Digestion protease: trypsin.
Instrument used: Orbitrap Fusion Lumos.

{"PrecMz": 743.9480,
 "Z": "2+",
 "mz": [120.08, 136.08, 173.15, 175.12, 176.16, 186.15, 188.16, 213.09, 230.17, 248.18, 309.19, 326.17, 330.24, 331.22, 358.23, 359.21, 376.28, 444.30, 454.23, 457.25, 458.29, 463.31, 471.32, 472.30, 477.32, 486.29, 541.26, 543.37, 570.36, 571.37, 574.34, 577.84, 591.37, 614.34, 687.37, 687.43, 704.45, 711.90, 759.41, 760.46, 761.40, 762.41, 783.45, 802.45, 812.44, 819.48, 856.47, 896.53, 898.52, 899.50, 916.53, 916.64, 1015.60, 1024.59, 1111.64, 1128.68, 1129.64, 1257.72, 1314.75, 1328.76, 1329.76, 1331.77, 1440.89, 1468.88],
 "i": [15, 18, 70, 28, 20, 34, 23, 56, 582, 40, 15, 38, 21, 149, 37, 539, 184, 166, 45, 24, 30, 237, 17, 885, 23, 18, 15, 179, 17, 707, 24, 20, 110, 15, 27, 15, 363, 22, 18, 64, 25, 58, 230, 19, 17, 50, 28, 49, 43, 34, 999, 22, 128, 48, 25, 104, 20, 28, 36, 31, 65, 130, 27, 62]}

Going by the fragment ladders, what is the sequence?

The precursor's neutral mass is 1485.881 Da, given m/z 743.9480 and charge 2+.

In the y series, reading runs from the C-terminus and begins at water plus a proton (19.018):
y1 376.28: +357.26 = K(+229.16)
y2 463.31: +87.03 = S
y3 591.37: +128.06 = Q
y4 704.45: +113.08 = L/I
y5 819.48: +115.03 = D
y6 916.53: +97.05 = P
y7 1015.60: +99.07 = V
y8 1128.68: +113.08 = L/I
End of the y ladder to MH+: 358.21 = E with the terminal +229.16

b ladder (N-terminus first), start = proton (1.007):
b1 359.21: +358.20 = E with the terminal +229.16
b2 472.30: +113.09 = L/I
b3 571.37: +99.07 = V
b5 783.45: +212.08 = a gap, perhaps D + P
b6 896.53: +113.08 = L/I
b7 1024.59: +128.06 = Q
Gap between the last b ion and the whole peptide (MH+, less water): 444.29 = a gap, perhaps K(+229.16) + S

The peptide comes out as (tmt)-ELVPDLQSK(tmt), calculated mass 1485.881 Da. The mass differences alone cannot distinguish L from I.

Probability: 0.99
What each peak is: 376.28 -> y1, 463.31 -> y2, 591.37 -> y3, 704.45 -> y4, 819.48 -> y5, 916.53 -> y6, 1015.60 -> y7, 1128.68 -> y8, 359.21 -> b1, 472.30 -> b2, 571.37 -> b3, 783.45 -> b5, 896.53 -> b6, 1024.59 -> b7, 574.34 -> y3-NH3, 687.43 -> y4-NH3, 802.45 -> y5-NH3, 898.52 -> y6-H2O, 899.50 -> y6-NH3, 331.22 -> a1, 444.30 -> a2, 543.37 -> a3, 213.09 -> internal-PD, 326.17 -> internal-PDL, 454.23 -> internal-PDLQ, 541.26 -> internal-PDLQS, 230.17 -> tag ion